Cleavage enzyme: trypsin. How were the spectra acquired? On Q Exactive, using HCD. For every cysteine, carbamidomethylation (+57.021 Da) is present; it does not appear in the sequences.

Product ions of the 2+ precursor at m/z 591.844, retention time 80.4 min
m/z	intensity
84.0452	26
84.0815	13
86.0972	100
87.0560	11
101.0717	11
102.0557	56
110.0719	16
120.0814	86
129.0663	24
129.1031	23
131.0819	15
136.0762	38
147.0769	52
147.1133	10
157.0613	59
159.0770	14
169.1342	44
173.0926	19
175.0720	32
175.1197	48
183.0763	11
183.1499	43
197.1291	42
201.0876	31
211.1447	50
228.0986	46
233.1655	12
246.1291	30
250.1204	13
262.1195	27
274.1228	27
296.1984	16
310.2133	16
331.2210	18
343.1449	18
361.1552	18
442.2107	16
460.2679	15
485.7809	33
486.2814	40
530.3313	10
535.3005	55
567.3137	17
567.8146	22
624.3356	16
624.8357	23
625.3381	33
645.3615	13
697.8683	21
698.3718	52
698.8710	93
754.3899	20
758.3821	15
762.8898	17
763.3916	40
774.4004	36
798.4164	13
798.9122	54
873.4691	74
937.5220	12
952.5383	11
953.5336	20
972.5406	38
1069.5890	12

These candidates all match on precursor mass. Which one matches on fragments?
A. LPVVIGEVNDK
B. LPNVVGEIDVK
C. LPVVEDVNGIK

It's C: LPVVEDVNGIK. Looking at matched b and y ions, we get 8 for A, 5 for B and 10 for C.

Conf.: 99%
Explained peaks:
- imm E-H2O, 84.0452
- imm K-NH3, 84.0815
- imm L/I, 86.0972
- imm N, 87.0560
- imm E, 102.0557
- y1-H2O, 129.1031
- y1, 147.1133
- a2, 183.1499
- b2, 211.1447
- PVV internal, 296.1984
- b3, 310.2133
- y5, 530.3313
- y10^2+, 535.3005
- y6, 645.3615
- y7, 774.4004
- y8, 873.4691
- y9, 972.5406
- y10, 1069.5890